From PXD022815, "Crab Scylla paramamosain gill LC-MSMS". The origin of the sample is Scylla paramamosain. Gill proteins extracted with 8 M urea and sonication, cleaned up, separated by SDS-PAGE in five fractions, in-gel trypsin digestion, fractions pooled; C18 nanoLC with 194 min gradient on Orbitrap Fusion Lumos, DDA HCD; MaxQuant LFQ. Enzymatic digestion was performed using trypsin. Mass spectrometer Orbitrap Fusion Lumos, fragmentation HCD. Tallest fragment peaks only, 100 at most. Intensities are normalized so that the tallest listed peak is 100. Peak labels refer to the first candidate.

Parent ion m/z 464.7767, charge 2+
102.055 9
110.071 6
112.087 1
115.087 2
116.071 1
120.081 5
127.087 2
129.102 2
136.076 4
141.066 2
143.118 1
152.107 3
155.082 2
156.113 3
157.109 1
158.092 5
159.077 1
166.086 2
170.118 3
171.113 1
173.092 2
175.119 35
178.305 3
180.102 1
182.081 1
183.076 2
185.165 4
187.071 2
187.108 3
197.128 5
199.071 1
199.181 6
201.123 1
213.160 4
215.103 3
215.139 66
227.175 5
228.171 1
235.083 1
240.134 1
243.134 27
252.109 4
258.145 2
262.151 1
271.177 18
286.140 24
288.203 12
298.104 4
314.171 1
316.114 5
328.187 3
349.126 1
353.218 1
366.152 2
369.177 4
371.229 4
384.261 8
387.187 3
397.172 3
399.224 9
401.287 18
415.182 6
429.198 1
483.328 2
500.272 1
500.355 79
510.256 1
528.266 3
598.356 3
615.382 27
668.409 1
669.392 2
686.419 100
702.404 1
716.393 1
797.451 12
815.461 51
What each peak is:
| m/z | ion |
|---|---|
| 175.12 | y1 +R |
| 288.20 | y2 +I |
| 401.29 | y3 +I |
| 500.36 | y4 +V |
| 615.38 | y5 +D |
| 686.42 | y6 +A |
| 815.46 | y7 +E |
| 243.13 | b2 +LE |
| 314.17 | b3 +A |
| 429.20 | b4 +D |
| 528.27 | b5 +V |
| 157.11 | y1-H2O |
| 158.09 | y1-NH3 |
| 271.18 | y2-NH3 |
| 384.26 | y3-NH3 |
| 483.33 | y4-NH3 |
| 598.36 | y5-NH3 |
| 668.41 | y6-H2O |
| 669.39 | y6-NH3 |
| 797.45 | y7-H2O |
| 510.26 | b5-H2O |
| 215.14 | a2 |
| 500.27 | a5 |
| 159.08 | int(AD-CO) |
| 185.17 | int(VI-CO) |
| 187.07 | int(AD) |
| 187.11 | int(DV-CO) |
| 199.18 | int(II-CO) |
| 213.16 | int(VI) |
| 215.10 | int(DV) |
| 227.18 | int(II) |
| 286.14 | int(ADV) |
| 298.10 | int(EAD-H2O) |
| 316.11 | int(EAD) |
| 328.19 | int(DVI) |
| 399.22 | int(ADVI) |
| 415.18 | int(EADV) |
| 102.06 | imm(E) |
| 112.09 | imm(R-NH3) |
Suggested sequence: LEADVIIR
Conf.: 99%
Close rivals: none in contention
Molecular formula: C41H73N11O13
Intensity explained: 87%
Bond coverage: 7 of 7
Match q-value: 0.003
Taxon: Scylla paramamosain
Neutral mass: 927.539 Da
Residues whose order the peaks leave open: none